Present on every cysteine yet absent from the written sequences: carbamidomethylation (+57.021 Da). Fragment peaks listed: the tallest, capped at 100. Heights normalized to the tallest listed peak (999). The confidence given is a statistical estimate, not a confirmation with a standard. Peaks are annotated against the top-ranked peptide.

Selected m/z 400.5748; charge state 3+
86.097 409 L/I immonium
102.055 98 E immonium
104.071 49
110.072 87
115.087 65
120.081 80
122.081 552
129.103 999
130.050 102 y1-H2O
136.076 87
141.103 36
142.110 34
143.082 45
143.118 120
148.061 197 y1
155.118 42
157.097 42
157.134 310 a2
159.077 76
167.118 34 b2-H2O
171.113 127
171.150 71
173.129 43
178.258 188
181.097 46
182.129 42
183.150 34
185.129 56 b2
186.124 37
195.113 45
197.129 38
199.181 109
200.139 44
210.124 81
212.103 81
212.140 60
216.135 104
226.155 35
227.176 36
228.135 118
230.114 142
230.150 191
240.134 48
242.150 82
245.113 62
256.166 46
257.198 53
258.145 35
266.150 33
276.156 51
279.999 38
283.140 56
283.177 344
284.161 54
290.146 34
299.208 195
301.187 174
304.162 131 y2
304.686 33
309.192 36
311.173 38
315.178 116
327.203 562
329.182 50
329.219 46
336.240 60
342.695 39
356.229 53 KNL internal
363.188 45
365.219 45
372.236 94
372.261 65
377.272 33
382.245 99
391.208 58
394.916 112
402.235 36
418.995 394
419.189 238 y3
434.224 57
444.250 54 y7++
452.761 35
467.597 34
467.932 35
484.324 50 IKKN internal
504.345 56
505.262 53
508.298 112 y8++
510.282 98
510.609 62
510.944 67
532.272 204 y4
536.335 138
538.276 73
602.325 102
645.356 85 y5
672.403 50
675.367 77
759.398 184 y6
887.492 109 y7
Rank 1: AIKKNLIDRE
Match confidence: high
Mods: none; Formula: C52H94N16O16; Monoisotopic mass: 1198.7034 Da; Precursor mass error: -0.7 ppm; Bonds covered: 8 of 9; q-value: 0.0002; Source protein: Desmoplakin (DSP, P15924); Residues: 2110-2119; Precursor neutral mass: 1198.703 Da; Order not shown by the fragments: A1-I2

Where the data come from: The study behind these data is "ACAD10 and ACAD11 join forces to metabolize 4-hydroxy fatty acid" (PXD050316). Derived from Homo sapiens. Sample details: material: cell lysate affinity pull-down; extract: anti-HA pull-down. Enzyme used for proteolysis: Glu-C. Run on Orbitrap Fusion Lumos, fragmented with HCD.